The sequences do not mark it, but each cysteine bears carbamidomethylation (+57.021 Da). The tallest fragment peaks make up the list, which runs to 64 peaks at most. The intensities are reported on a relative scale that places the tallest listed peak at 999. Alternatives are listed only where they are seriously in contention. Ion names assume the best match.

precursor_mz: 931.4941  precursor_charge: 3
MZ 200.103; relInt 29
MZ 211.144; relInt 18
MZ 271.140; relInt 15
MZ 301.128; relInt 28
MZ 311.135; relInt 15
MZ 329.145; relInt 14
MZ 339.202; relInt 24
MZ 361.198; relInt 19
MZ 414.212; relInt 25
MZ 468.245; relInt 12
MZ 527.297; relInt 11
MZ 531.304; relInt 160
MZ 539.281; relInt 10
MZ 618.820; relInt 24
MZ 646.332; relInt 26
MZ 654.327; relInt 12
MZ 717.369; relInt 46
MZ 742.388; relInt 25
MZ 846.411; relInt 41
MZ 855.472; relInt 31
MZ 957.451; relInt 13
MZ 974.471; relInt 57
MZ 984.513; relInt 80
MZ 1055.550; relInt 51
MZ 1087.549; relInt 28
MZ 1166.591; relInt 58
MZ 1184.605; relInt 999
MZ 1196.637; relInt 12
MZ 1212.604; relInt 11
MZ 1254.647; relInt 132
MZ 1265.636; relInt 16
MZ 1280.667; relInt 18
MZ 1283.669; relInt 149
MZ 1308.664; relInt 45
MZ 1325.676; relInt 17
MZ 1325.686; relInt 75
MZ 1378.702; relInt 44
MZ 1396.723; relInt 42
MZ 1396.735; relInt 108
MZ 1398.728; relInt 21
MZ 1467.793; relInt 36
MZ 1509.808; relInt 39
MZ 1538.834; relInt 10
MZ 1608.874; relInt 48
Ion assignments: 361.198 is y2 +WR | 531.304 is y4 +GL | 646.332 is y5 +D | 717.369 is y6 +A | 846.411 is y7 +E | 974.471 is y8 +Q | 1087.549 is y9 +L | 1184.605 is y10 +P | 1283.669 is y11 +V | 1467.793 is y13 +AL | 1538.834 is y14 +A | 301.128 is b2 +YH | 414.212 is b3 +L | 527.297 is b4 +L | 742.388 is b6 +NT | 855.472 is b7 +L | 984.513 is b8 +E | 1055.550 is b9 +A | 1254.647 is b11 +QA | 1325.686 is b12 +A | 1396.723 is b13 +A | 1509.808 is b14 +L | 1608.874 is b15 +V | 957.451 is y8-NH3 | 1166.591 is b10-NH3 | 618.820 is b11-H2O 2+ | 1308.664 is b12-NH3 | 1378.702 is b13-H2O | 1396.735 is precursor 2+ | 200.103 is internal-AQ | 211.144 is internal-PL | 271.140 is internal-AQA | 311.135 is internal-EAQ-H2O | 329.145 is internal-EAQ | 339.202 is internal-PLQ | 468.245 is internal-PLQE | 539.281 is internal-PLQEA
Top hit: YHLLNTLEAQAAALVPLQEADGLWR
Probability: 0.99
Could also be: -
PTMs: none
Chemical formula: C127H198N34O37
Intensity explained: 96%
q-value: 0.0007
Species: Verticillium dahliae
Measured neutral mass: 2791.460 Da
Residues the ladder does not order: Y1-H2, N5-T6, Q10-A11, G22-L23, W24-R25

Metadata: Taxonomy: Verticillium dahliae JR2. The sample: strain: JR2; material: mycelium; medium: simulated xylem medium; time: 2 days; extract: GFP pull-down eluate. The digest was prepared with trypsin. Mass spectrometer used: Q Exactive HF. These are deconvoluted peaks, so an ion of higher charge, the precursor included, can appear at its 1+ m/z.